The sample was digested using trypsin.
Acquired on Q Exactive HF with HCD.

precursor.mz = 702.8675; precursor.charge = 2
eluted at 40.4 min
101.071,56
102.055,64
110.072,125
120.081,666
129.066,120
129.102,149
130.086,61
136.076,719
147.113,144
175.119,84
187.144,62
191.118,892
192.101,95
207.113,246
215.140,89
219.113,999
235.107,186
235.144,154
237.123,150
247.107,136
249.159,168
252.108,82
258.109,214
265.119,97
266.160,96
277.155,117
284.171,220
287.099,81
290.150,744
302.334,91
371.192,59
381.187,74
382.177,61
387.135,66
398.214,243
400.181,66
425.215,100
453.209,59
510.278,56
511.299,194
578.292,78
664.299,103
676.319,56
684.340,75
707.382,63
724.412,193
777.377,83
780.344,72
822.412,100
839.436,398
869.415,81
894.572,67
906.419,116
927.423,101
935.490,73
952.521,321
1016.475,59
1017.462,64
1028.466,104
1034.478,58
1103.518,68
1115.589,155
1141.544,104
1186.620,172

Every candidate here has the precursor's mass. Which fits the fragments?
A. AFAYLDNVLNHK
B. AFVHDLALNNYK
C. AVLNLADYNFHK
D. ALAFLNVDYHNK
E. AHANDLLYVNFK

Answer: A
b and y ions with a match: 12 for A, 3 for B, 2 for C, 2 for D and 1 for E.

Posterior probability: 0.99
Assignments:
  219.11 b2+
  191.12 a2+
  290.15 b3+
  136.08 imm. Y
  120.08 imm. F
  839.44 y7+
  952.52 y8+
  207.11 internal AY-CO
  398.21 y3+
  284.17 y2+
  511.30 y4+
  724.41 y6+
  235.11 internal AY
  1186.62 y10+
  249.16 internal YL-CO
  1115.59 y9+
  129.10 y1-H2O+
  147.11 y1+
  110.07 imm. H
  277.16 internal YL
  822.41 y7-NH3+
  425.22 a4+
  266.16 y2-H2O+
  252.11 internal NH
  381.19 y3-NH3+
  935.49 y8-NH3+
  707.38 y6-NH3+
  130.09 y1-NH3+
  382.18 internal FAY
  453.21 b4+